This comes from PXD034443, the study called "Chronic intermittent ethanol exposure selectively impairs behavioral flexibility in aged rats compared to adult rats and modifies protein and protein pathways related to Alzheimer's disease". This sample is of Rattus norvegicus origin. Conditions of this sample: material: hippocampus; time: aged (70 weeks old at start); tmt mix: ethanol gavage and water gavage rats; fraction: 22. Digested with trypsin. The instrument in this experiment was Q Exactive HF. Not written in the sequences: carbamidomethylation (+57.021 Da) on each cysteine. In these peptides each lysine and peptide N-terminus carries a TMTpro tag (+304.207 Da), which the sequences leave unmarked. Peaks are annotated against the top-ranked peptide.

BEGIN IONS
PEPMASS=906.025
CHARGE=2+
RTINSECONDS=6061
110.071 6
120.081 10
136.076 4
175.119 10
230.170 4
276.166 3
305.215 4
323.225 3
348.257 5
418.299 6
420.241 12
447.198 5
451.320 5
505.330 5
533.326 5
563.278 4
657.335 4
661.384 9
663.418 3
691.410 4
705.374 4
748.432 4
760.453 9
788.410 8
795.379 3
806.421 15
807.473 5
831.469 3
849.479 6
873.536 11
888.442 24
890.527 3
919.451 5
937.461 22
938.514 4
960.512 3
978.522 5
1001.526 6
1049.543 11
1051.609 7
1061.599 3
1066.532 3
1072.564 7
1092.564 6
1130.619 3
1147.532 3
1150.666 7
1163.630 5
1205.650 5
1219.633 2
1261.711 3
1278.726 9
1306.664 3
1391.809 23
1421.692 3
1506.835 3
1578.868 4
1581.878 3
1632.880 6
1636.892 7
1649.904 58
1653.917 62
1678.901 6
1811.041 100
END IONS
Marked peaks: 175.119 -> y(1) | 663.418 -> y(5) | 807.473 -> y(7) | 938.514 -> y(8) | 1150.666 -> y(10) | 1278.726 -> y(11) | 1391.809 -> y(12) | 420.241 -> b(1) | 533.326 -> b(2) | 661.384 -> b(3) | 760.453 -> b(4) | 873.536 -> b(5) | 1061.599 -> b(7) | 1261.711 -> b(9) | 1130.619 -> b(8)-18 | 505.330 -> a(2) | 1811.041 -> parent | 136.076 -> Imm-Y | 305.215 -> intact tag
Candidates:
  DIQVLMGSLVYLR, probability 0.99
Bonds covered: 10 of 12 | Residues the ladder does not order: V10-L12